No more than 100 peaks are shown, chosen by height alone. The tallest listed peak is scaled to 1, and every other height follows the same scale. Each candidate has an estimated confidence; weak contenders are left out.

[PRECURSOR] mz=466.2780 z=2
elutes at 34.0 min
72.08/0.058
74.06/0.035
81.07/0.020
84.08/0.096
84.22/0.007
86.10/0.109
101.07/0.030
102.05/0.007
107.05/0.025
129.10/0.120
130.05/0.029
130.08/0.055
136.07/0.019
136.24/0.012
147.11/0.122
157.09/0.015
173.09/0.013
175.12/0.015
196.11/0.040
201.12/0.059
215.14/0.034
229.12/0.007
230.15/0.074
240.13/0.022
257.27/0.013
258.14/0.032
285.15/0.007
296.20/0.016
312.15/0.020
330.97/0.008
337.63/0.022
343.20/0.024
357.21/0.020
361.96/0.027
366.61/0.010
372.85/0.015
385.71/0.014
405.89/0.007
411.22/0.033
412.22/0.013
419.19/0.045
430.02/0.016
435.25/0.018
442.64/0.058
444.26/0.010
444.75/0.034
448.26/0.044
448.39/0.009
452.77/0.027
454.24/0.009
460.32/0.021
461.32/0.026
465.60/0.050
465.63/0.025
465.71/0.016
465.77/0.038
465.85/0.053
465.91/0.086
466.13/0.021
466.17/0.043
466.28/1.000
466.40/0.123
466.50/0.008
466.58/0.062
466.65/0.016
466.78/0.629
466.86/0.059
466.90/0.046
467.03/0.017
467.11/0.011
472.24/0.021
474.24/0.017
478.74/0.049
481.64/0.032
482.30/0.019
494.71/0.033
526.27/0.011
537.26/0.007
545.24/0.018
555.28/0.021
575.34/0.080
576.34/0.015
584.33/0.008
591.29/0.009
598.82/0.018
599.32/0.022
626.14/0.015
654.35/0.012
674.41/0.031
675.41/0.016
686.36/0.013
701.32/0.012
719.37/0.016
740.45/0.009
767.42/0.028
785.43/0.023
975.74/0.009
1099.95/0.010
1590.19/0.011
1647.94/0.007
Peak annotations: 147.11 [y1+]; 460.32 [y4+]; 575.34 [y5+]; 674.41 [y6+]; 130.05 [b1+]; 258.14 [b2+]; 357.21 [b3+]; 472.24 [b4+]; 686.36 [b6+]; 785.43 [b7+]; 129.10 [y1-H2O+]; 130.08 [y1-NH3+]; 240.13 [b2-H2O+]; 454.24 [b4-H2O+]; 767.42 [b7-H2O+]; 230.15 [a2+]; 466.28 [p++]; 72.08 [V immonium]; 74.06 [T immonium]; 84.08 [K-NH3 immonium]; 86.10 [L/I immonium]; 576.34 [y5+ 13C]; 675.41 [y6+ 13C]
Candidate peptides:
#1 [+27.9949]-TKVDITVK, 80%
#2 T[+27.9949]KVDITVK, 10%
Localization is not certain.

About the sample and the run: The sample was taken from Morus alba. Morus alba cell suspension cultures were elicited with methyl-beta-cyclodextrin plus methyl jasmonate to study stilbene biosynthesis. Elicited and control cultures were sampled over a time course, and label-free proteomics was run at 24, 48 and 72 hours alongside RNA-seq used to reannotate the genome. Sample conditions: material: suspension culture cells; extract: total protein, phenol extraction, tryptic digest; time: 48 h. enzyme=trypsin. Instrument: 6550 iFunnel Q-TOF LC/MS; fragmentation: CID.